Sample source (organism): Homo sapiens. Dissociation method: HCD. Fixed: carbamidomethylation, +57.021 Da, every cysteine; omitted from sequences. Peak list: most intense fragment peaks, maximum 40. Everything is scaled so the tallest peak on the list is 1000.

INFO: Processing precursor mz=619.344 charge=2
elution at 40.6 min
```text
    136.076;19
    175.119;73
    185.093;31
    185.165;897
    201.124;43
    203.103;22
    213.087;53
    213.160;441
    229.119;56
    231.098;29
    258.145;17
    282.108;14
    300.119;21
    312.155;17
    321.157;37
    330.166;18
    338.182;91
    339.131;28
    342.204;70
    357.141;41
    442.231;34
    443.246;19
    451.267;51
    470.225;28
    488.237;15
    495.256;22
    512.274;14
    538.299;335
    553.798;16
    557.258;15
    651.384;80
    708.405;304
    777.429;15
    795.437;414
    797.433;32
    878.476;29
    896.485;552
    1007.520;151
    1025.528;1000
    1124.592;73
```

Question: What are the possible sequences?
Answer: LVETSGISIYR [0.99]

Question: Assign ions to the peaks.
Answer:
136.08 immonium Y
175.12 y1
185.17 a2
201.12 int. IS
203.10 int. ET-CO
213.09 int. ET-H2O
213.16 b2
229.12 int. VE
231.10 int. ET
258.15 int. SGI
312.16 int. VET-H2O
321.16 y2-NH3
330.17 int. VET
338.18 y2
342.20 b3
443.25 b4
451.27 y3
512.27 b5-H2O
538.30 y4
553.80 y10-H2O++
651.38 y5
708.41 y6
777.43 y7-H2O
795.44 y7
878.48 y8-H2O
896.49 y8
1007.52 y9-H2O
1025.53 y9
1124.59 y10

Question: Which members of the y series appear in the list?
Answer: y1, y2, y3, y4, y5, y6, y7, y8, y9 and y10.

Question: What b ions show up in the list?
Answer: b2, b3 and b4.

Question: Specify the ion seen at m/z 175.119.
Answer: The ion observed at m/z 175.119 is y1. It represents the last residue (R), charge 1+.

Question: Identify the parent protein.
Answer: Phosphatidylcholine transfer protein (PCTP, Q9UKL6), residues 33 to 43.